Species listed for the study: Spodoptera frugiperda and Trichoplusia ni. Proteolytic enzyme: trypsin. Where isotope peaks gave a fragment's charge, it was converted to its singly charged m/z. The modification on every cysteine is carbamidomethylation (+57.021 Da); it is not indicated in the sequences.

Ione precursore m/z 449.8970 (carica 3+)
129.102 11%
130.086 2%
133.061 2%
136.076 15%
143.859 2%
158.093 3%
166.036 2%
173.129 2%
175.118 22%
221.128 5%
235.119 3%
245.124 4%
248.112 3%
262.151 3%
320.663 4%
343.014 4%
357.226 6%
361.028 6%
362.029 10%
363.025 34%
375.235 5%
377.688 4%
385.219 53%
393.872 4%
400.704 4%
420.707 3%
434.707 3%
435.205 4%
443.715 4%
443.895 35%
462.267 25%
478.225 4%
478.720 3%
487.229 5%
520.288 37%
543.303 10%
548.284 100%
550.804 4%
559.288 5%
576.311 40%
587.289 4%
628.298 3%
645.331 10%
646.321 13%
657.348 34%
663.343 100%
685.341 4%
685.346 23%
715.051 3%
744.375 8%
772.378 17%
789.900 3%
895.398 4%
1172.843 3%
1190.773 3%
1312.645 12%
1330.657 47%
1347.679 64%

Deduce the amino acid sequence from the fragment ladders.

Given a precursor m/z of 449.8970 and a charge of 3+, the neutral mass equals 1346.669 Da.

y series, read from the C-terminus, beginning at water plus a proton (19.018):
y1 175.118: +156.100 = R
y2 262.151: +87.033 = S
y3 375.235: +113.084 = L/I
y4 462.267: +87.032 = S
y5 576.311: +114.044 = N
y6 663.343: +87.032 = S
MH+ - last y ion: 684.33 = an open gap

The b ladder begins at 1.007 (a proton) and is read from the N-terminus:
b? 385.219: +384.212 = an open gap
b? 548.284: +163.065 = Y
b? 685.341: +137.057 = H
b? 772.378: +87.037 = S

Putting the steps together: <gap 384.212>YHSNSLSR. This is not a full sequence. I and L are not distinguished.

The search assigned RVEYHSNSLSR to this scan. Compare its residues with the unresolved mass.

The gap of 384.212 is RVE, calculated 384.212.
Total: 1346.669 Da calculated, 1346.669 Da from the precursor.

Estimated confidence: confident, 99%
Annotation:
175.118 → y1 +R
262.151 → y2 +S
375.235 → y3 +L
462.267 → y4 +S
576.311 → y5 +N
663.343 → y6 +S
400.704 → y7 2+ +H
385.219 → b3 +RVE
548.284 → b4 +Y
685.341 → b5 +H
772.378 → b6 +S
443.715 → b7 2+ +N
487.229 → b8 2+ +S
587.289 → b10 2+ +LS
158.093 → y1-NH3
245.124 → y2-NH3
559.288 → y5-NH3
645.331 → y6-H2O
646.321 → y6-NH3
377.688 → b6-H2O 2+
434.707 → b7-H2O 2+
478.225 → b8-H2O 2+
478.720 → b8-NH3 2+
357.226 → a3
520.288 → a4
657.348 → a5
744.375 → a6
443.895 → prec-H2O 3+
1347.679 → prec
136.076 → immonium Y